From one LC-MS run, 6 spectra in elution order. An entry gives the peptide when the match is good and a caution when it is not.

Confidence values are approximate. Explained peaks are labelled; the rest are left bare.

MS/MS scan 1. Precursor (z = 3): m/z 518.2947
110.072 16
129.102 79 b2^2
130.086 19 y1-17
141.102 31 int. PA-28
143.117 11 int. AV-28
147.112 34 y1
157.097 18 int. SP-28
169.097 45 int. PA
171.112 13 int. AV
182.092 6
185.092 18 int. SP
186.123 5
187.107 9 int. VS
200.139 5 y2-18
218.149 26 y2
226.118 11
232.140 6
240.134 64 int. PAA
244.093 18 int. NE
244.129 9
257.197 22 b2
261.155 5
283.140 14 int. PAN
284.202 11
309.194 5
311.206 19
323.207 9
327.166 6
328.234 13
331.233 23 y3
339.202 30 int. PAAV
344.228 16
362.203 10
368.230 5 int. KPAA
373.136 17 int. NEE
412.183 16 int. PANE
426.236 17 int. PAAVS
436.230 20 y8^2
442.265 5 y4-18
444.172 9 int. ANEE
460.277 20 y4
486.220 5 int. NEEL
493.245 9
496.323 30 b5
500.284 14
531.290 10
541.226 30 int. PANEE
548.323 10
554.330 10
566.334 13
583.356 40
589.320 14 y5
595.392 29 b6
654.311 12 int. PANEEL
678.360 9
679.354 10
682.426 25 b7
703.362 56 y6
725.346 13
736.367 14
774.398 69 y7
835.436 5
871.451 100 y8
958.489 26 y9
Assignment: KKPAAVSPANEELAK, probability 99%
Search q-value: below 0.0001

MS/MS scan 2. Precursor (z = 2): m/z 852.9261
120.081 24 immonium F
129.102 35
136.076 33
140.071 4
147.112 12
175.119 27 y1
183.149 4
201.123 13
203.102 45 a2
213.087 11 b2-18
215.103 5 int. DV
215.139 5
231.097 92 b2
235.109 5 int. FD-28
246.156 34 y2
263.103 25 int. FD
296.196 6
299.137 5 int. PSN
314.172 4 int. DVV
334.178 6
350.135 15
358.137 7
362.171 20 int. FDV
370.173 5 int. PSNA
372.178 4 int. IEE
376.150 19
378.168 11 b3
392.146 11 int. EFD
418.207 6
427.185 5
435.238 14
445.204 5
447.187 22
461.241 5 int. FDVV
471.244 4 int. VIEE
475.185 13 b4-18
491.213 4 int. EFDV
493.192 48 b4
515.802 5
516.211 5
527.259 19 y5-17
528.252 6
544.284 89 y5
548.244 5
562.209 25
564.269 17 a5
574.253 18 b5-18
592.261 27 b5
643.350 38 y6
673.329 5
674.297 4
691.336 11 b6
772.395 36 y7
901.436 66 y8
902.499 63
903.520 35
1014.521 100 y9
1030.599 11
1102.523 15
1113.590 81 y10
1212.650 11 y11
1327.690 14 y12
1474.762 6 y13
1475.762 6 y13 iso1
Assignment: TEFDVVIEEVPSNAR, probability 99%
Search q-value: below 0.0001 | Protein match: 50S ribosomal protein L12, chloroplastic (LOC100779891, K7LNW5) | Location: 164-178

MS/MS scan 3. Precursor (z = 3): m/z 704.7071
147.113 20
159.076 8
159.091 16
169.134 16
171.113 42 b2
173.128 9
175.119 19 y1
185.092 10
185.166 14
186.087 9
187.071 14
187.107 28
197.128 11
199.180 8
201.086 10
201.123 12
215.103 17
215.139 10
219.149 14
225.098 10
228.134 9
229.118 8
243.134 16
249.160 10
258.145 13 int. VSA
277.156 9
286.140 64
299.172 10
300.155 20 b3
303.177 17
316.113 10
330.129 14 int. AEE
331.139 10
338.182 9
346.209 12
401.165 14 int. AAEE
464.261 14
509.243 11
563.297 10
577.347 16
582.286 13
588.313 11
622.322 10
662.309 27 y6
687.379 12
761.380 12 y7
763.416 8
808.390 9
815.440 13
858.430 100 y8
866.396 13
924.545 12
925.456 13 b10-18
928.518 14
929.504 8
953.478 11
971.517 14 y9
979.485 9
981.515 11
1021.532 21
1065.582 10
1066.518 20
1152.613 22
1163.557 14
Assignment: IGEVAEASSVVVLPVSAAEER, probability 90%
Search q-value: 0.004 | Protein match: Rubisco accumulation factor 1 C-terminal domain-containing protein (LOC100793519, I1LBR6) | Location: 285-305
Apparently also in the isolation window: GLDVDALYISHIQVNQAQK (3+, m/z 704.71): 147.113 -> y1; 286.140 -> b3; 346.209 -> y3; 588.313 -> y5; 687.379 -> y6; 815.440 -> y7; 928.518 -> y8; 1065.582 -> y9; 1152.613 -> y10

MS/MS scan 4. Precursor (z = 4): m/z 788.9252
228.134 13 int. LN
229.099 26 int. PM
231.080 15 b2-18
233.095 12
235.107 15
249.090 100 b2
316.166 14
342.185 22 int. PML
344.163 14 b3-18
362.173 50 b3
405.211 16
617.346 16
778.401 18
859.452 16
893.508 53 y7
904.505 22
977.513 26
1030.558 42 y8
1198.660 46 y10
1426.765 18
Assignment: M(ox)TLAPMLLLENHPIHLNPAHYISEIIR, probability 60%; else none of these, probability 40%

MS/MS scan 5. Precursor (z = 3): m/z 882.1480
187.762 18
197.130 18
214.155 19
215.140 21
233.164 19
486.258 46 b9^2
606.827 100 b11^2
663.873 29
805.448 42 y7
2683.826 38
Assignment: IGHLGHLNELQLLGC(cam)LAGVEM(ox)ILK, probability 60%; else none of these, probability 40%

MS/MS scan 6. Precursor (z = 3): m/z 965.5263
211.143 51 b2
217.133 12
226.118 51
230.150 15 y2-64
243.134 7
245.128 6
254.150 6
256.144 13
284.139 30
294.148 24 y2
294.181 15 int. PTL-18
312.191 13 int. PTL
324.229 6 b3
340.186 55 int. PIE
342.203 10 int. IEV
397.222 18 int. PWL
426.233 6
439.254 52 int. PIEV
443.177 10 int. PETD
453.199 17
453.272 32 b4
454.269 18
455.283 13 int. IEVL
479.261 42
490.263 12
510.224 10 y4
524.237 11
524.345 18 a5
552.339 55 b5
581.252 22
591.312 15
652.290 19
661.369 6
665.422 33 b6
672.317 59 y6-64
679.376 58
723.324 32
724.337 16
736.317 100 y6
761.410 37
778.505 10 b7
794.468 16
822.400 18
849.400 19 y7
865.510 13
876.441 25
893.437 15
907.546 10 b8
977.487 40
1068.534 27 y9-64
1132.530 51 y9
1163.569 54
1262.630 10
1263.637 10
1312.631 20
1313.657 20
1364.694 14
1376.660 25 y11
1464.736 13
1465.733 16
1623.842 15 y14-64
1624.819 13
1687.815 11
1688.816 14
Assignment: IPIEVLLEATKPTLPFPWLPETDM(ox)K, probability 99%
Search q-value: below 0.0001

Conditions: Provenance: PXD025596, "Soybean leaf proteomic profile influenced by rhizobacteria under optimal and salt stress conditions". The sample was sourced from Glycine max. Experimental condition: material: leaf; setting: growth chamber, vermiculite; time: 28 days after planting. Protease: trypsin. Instrument | Q Exactive HF.